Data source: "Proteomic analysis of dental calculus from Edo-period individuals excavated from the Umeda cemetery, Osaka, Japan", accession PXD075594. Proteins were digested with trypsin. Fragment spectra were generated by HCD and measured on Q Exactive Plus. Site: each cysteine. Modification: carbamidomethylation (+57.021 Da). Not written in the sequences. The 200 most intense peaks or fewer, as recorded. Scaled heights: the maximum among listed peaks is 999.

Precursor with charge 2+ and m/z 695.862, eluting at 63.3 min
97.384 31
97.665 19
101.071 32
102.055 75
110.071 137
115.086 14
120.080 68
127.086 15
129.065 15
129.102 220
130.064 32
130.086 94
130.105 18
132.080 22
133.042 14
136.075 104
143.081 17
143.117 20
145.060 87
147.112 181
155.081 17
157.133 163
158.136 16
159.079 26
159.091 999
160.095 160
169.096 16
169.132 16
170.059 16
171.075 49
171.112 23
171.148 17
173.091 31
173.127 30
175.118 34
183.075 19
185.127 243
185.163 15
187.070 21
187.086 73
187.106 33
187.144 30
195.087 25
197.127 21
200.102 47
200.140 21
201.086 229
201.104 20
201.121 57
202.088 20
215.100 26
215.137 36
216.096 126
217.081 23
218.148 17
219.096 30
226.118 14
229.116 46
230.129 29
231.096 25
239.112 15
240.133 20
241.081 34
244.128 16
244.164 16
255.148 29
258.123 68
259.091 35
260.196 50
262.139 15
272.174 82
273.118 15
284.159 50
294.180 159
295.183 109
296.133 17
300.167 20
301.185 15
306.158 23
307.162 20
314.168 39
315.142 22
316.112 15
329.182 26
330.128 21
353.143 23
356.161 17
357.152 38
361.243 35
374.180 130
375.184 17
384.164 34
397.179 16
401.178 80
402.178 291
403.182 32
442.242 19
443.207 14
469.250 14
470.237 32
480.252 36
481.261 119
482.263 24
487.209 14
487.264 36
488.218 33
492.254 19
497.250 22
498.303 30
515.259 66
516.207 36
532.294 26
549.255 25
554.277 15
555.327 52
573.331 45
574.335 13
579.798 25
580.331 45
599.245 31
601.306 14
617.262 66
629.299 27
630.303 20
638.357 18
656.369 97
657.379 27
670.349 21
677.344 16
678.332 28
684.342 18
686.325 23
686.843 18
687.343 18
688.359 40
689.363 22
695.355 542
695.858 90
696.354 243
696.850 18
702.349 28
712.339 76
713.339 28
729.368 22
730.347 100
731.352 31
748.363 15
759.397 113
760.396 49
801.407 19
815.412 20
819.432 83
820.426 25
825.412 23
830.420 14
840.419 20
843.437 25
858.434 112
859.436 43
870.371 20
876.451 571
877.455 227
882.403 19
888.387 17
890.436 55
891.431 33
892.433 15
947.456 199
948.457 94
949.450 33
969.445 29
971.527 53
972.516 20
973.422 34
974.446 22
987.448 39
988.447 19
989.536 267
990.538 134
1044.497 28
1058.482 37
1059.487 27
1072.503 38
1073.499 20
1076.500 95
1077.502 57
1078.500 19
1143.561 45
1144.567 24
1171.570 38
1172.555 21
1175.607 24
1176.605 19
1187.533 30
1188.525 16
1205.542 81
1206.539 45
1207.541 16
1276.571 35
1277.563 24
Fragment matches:
  101.071 internal GA-CO
  110.071 imm(H)
  129.065 internal GA
  129.102 y1-H2O
  130.086 y1-NH3
  130.105 y1-H2O M+1
  136.075 imm(Y)
  143.117 internal LG-CO
  145.060 b2
  147.112 y1
  159.091 imm(W)
  160.095 imm(W) M+1
  171.112 internal LG
  187.144 internal TI-CO
  195.087 internal GH
  197.127 internal TI-H2O
  215.137 internal TI
  216.096 b3
  230.129 internal AW-CO
  239.112 internal HT
  258.123 internal AW
  260.196 y2
  272.174 internal WL-CO
  296.133 internal TGH
  300.167 internal WL
  315.142 internal GAW
  361.243 y3
  374.180 a4
  375.184 a4 M+1
  384.164 b4-H2O
  397.179 internal TGHT
  402.178 b4
  403.182 b4 M+1
  487.264 a5
  497.250 b5-H2O
  498.303 y4
  515.259 b5
  555.327 y5
  579.798 y10-NH3++
  638.357 y6-H2O
  656.369 y6
  695.858 precursor++
  819.432 y7
  858.434 y8-H2O
  859.436 y8-H2O M+1
  876.451 y8
  877.455 y8 M+1
  971.527 y9-H2O
  972.516 y9-NH3
  989.536 y9
  990.538 y9 M+1
  1175.607 y10
  1176.605 y10 M+1
Putative peptide: SGAWLGYTGHTIK [very strong]
Cleavages seen: 11 of 12 | Neutral mass: 1389.709 Da | Order taken from the database: S1-G2